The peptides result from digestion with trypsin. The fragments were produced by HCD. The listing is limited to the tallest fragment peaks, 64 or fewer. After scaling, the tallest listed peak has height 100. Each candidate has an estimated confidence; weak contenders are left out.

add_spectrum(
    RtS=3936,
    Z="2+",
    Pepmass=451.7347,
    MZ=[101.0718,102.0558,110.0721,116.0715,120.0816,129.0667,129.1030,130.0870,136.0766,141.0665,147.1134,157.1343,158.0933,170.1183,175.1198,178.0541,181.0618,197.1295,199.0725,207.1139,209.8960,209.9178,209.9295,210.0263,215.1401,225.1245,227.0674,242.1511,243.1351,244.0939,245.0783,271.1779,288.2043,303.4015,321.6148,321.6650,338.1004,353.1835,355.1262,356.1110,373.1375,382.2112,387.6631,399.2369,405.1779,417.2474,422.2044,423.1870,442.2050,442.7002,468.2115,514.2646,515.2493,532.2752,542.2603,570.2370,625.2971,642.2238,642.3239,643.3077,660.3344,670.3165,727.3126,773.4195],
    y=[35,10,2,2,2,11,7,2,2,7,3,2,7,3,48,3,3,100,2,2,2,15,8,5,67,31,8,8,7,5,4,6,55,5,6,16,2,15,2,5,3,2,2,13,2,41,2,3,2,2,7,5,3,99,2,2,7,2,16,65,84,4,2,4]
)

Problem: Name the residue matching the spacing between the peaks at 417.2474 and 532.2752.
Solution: The spacing comes out at 115.0278. That corresponds to aspartate (D), residue mass 115.0269.

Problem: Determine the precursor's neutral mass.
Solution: Result 901.455 Da; calc: (m/z − 1.00728) × 2.

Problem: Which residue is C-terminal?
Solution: Residue: arginine (R).

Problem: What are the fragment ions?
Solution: 175.1198 y1 +R; 288.2043 y2 +L; 417.2474 y3 +E; 532.2752 y4 +D; 660.3344 y5 +Q; 773.4195 y6 +L; 243.1351 b2 +EL; 158.0933 y1-NH3; 271.1779 y2-NH3; 399.2369 y3-H2O; 514.2646 y4-H2O; 515.2493 y4-NH3; 642.3239 y5-H2O; 643.3077 y5-NH3; 321.6650 y5-H2O++; 225.1245 b2-H2O; 353.1835 b3-H2O; 468.2115 b4-H2O; 102.0558 a1; 215.1401 a2; 227.0674 internal-DE-H2O; 242.1511 internal-LQ; 244.0939 internal-QD; 245.0783 internal-DE; 355.1262 internal-QDE-H2O; 373.1375 internal-QDE; 101.0718 imm. Q

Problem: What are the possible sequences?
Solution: ELQDELR
Probability correct: 0.99

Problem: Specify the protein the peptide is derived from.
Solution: Fructose-bisphosphate aldolase (Ald1, P07764), residues 11 to 17 (other genes whose proteins hold it: 3).

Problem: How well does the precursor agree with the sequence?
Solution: The computed m/z is 451.7325; the error is therefore +4.8 ppm.

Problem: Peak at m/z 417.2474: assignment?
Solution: At m/z 417.2474 the ion is y3, which denotes the last 3 residues (ELR), charge 1+.